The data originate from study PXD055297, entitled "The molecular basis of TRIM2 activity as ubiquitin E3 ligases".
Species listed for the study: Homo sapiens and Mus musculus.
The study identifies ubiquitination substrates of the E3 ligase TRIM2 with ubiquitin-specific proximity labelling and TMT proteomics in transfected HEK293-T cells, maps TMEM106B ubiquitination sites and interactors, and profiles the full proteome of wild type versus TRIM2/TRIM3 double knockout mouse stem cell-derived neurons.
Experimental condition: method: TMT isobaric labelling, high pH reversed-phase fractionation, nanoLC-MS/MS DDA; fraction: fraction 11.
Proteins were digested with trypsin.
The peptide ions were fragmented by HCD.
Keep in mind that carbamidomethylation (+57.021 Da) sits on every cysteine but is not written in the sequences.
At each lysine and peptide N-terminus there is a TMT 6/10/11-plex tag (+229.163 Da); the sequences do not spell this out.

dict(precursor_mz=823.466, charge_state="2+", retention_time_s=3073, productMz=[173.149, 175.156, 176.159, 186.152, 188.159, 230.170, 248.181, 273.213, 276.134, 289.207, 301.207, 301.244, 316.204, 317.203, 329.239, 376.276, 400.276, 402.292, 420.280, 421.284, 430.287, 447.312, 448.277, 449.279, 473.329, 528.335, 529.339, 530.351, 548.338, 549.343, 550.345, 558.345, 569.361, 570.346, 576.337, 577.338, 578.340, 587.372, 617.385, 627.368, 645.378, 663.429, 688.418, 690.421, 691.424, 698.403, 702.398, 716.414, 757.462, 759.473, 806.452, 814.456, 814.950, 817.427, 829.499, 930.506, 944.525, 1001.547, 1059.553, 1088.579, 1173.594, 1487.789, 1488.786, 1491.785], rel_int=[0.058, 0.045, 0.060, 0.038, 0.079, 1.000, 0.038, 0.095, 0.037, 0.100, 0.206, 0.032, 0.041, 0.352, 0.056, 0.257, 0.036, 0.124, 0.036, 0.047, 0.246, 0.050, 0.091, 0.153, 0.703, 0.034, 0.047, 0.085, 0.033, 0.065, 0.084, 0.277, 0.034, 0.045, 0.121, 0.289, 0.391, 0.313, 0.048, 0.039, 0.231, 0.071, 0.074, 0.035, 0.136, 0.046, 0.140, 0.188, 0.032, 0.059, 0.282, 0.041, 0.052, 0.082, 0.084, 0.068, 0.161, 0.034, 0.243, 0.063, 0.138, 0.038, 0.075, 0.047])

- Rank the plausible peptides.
  SLQSALDDNPK (99%)

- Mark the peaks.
  cleaved tag at 230.170; y2 at 473.329; b1 at 317.203; y3 at 587.372; b3 at 558.345; y1 at 376.276; b2 at 430.287; b8 at 1059.553; b4 at 645.378; b5 at 716.414; b7 at 944.525; y4 at 702.398; b9 at 1173.594; a2 at 402.292; a1 at 289.207; a3 at 530.351; b6 at 829.499; y5 at 817.427; a5 at 688.418; y6 at 930.506; y8 at 1088.579; precursor-NH3++ at 814.950; a4 at 617.385; b5-H2O at 698.403; y3-NH3 at 570.346; precursor-H2O++ at 814.456; b4-H2O at 627.368; y7 at 1001.547; y3-H2O at 569.361

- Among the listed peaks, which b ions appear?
  b1, b2, b3, b4, b5, b6, b7, b8 and b9.

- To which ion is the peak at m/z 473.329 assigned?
  mz=473.329; ion=y2; description=the last 2 residues (PK), charge 1+